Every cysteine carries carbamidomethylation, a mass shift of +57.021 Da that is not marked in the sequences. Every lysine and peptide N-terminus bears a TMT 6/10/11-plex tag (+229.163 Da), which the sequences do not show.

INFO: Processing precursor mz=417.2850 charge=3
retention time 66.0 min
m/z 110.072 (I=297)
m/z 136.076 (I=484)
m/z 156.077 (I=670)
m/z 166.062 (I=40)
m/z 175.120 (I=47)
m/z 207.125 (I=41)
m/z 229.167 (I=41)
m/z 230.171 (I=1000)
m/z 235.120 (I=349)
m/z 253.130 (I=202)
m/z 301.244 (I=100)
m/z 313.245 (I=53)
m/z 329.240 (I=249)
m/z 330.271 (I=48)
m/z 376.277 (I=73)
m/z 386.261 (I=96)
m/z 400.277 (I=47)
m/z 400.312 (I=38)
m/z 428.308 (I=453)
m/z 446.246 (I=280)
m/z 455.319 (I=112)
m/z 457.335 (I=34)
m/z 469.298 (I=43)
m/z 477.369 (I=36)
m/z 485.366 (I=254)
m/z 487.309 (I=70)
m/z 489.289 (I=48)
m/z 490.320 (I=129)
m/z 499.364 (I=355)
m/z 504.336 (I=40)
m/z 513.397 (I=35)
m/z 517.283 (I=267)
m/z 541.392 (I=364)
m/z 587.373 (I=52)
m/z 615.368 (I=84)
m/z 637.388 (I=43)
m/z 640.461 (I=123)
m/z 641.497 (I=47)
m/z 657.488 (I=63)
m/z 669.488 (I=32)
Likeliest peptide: VVIVKPH
Confidence in the match: 0.99
PTMs: only the fixed ones; Molecular formula: C54[13C]8H106N12[15N]2O12; Theoretical neutral mass: 1248.8324 Da; Intensity explained: 65%; Measured neutral mass: 1248.833 Da; Peptide ends: one end was not made by the enzyme; Order not fixed by the main ion series: none
Matched peaks: Imm-H = 110.072; y1 = 156.077; intact tag = 230.171; y2-H2O = 235.120; y2 = 253.130; a1 = 301.244; b1 = 329.240; a2 = 400.312; b2 = 428.308; internal-KP = 455.319; internal-VK = 457.335; b5²⁺ = 499.364; a3 = 513.397; b3 = 541.392; b4 = 640.461; internal-VIVK = 669.488

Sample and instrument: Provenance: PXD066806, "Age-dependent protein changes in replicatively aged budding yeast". Derived from Saccharomyces cerevisiae. Recorded for this sample: strain: BY4743 (diploid); material: isolated nuclei. The proteins were cleaved with trypsin. Which instrument? Q Exactive.